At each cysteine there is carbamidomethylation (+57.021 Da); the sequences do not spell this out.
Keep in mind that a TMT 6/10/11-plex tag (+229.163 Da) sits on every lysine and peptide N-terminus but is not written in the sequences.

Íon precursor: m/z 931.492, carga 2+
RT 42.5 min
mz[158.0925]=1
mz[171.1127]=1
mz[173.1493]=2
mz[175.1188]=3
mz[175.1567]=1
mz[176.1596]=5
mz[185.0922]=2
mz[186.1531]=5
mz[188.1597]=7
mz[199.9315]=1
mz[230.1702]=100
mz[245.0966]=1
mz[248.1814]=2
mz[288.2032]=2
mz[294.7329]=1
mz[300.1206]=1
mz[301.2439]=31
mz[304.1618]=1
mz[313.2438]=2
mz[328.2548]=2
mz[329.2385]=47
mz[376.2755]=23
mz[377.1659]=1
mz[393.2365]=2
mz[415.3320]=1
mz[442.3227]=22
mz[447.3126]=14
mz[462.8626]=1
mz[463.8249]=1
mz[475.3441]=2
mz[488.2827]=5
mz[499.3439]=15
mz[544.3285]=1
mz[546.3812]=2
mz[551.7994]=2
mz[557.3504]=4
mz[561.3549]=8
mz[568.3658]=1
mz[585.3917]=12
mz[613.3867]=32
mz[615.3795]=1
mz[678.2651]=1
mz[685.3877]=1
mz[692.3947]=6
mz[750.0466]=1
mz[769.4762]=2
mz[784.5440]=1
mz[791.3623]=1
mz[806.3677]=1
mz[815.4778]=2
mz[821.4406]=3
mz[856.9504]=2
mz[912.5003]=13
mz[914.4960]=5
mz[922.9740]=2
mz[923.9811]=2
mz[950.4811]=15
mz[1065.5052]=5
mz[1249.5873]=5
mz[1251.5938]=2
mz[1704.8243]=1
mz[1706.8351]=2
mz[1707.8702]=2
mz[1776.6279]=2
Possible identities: {"VLGNPSN(+0.98)EEMNAK": "99%"}
Mods: deamidation on N7
Formula: C73[13C]8H134N18[15N]2O27S
Calculated monoisotopic mass: 1860.9657 Da
Intensity explained: 80%
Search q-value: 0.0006
Source protein: Myosin light chain 1/3, skeletal muscle isoform (Myl1, P05977)
Residues: 88-100
Protein's organism: Mus musculus
Order not fixed by the main ion series: P5-S6
Interpreted peaks:
- int LG, 171.11
- int PS, 185.09
- cleaved tag, 230.17
- int PSN(+0.98), 300.12
- a1, 301.24
- b1, 329.24
- y1, 376.28
- b2, 442.32
- y2, 447.31
- b3, 499.34
- y3-NH3, 544.33
- y3, 561.35
- a4, 585.39
- b4, 613.39
- y4, 692.39
- y5, 821.44
- b7, 912.50
- precursor-NH3^2, 922.97
- y6, 950.48
- y7, 1065.51
- y9, 1249.59

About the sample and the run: Sampled organism(s): Mus musculus. Sample conditions: strain: C57BL/6 background; material: tibialis anterior muscle; health: mixed: healthy and Duchenne muscular dystrophy models; time: 16 weeks of age; multiplexed genotypes: wild type, mdx, mdx52 (3 mice each); fraction: IEF fraction 17. Peptides were produced with trypsin as the protease. The mass spectrometer used was Q Exactive, with HCD as the fragmentation method.